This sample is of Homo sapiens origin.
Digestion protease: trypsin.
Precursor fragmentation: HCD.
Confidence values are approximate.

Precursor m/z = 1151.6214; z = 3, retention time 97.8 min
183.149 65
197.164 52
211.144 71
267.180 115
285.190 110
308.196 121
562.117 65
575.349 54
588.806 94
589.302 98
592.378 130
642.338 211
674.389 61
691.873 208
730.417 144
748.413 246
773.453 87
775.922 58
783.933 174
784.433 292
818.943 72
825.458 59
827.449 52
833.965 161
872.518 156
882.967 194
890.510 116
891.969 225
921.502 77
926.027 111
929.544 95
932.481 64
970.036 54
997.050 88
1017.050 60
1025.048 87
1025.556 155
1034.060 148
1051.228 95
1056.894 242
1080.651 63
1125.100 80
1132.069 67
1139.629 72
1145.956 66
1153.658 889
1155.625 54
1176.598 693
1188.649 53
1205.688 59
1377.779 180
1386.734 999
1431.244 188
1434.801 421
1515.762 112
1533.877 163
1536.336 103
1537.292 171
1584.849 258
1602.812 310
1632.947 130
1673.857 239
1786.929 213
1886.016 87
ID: (carb)-KLPPLPSLTSQPHQVLASEPIPFSDLQQVSR 90%
Modified residues: carbamylation on the N-terminus | Share of listed intensity explained: 57% | Bond coverage: 12 of 30 | From protein: Ragulator complex protein LAMTOR1 (LAMTOR1, Q6IAA8) | Taxon: Homo sapiens | Neutral mass: 3451.842 Da
Ions assigned: 183.15 -> internal-LP-CO, 211.14 -> internal-LP, 267.18 -> b2-H2O+, 285.19 -> b2+, 308.20 -> internal-LPP, 575.35 -> b5-NH3+, 588.81 -> y10++, 589.30 -> y10++ M+1, 592.38 -> b5+, 730.42 -> y6+, 775.92 -> b14-NH3++, 784.43 -> b14++, 825.46 -> b15-NH3++, 827.45 -> y7-H2O+, 833.97 -> b15++, 872.52 -> b8-NH3+, 890.51 -> b16++, 926.03 -> b17++, 932.48 -> y8+, 1025.05 -> b19-H2O++, 1025.56 -> b19-NH3++, 1034.06 -> b19++, 1056.89 -> y29+++, 1145.96 -> p-NH3+++, 1176.60 -> y10+, 1188.65 -> b11-NH3+, 1205.69 -> b11+, 1386.73 -> y12+, 1431.24 -> y26++, 1515.76 -> y13+, 1584.85 -> y29++, 1602.81 -> y14+, 1673.86 -> y15+, 1786.93 -> y16+, 1886.02 -> y17+